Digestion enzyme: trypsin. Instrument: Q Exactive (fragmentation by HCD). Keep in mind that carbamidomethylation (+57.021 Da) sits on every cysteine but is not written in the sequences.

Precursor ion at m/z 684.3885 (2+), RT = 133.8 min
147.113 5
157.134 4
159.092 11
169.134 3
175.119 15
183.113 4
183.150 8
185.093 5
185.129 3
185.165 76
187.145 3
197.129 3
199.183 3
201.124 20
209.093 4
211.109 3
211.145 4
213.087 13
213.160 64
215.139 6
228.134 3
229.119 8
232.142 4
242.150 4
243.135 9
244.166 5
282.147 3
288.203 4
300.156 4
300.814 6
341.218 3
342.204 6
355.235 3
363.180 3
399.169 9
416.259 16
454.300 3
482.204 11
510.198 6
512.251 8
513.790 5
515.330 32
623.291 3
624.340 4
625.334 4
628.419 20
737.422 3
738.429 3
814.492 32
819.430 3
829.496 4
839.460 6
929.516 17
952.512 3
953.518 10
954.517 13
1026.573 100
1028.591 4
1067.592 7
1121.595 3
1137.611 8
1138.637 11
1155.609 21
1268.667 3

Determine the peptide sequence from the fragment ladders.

With m/z 684.3885 and charge 2+, the precursor has a neutral mass of 1366.762 Da.

Beginning at water plus a proton (19.018), read the y ions from the C-terminus:
y1 175.119: +156.101 = R
y2 288.203: +113.084 = L/I
y3 416.259: +128.056 = Q
y4 515.330: +99.071 = V
y5 628.419: +113.089 = L/I
y6 814.492: +186.073 = W
y7 929.516: +115.024 = D
y8 1026.573: +97.057 = P
y9 1155.609: +129.036 = E
Beyond the last y ion, up to the whole peptide (MH+): 212.16 = perhaps L/I + V (order unknown)

From a start of one proton (1.007), the b ions read from the N-terminal end:
b2 213.160: +212.153 = perhaps L/I + V (order unknown)
b3 342.204: +129.044 = E
b(n) 952.512: +610.308 = a gap of unknown composition
MH+ minus water minus the last b ion: 397.25 = a gap of unknown composition

Sequence with mass gaps: <212.153>EPDWLVQLR. Any L could be I.

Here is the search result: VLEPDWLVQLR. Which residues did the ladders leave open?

The gap of 212.153 is VL, calculated 212.152.
Peptide mass: 1366.761 Da (calculated).

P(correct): 0.99
Fragment matches: 175.119 (y(1)); 288.203 (y(2)); 416.259 (y(3)); 515.330 (y(4)); 628.419 (y(5)); 814.492 (y(6)); 929.516 (y(7)); 1026.573 (y(8)); 513.790 (y(8)(2+)); 1155.609 (y(9)); 213.160 (b(2)); 342.204 (b(3)); 952.512 (b(8)); 1137.611 (y(9)-18); 185.165 (a(2)); 185.093 (internal PD-28); 213.087 (internal PD); 215.139 (internal LE-28); 228.134 (internal VQ); 242.150 (internal QL); 243.135 (internal LE); 341.218 (internal LVQ); 399.169 (internal PDW); 454.300 (internal LVQL); 512.251 (internal PDWL); 159.092 (imm. W)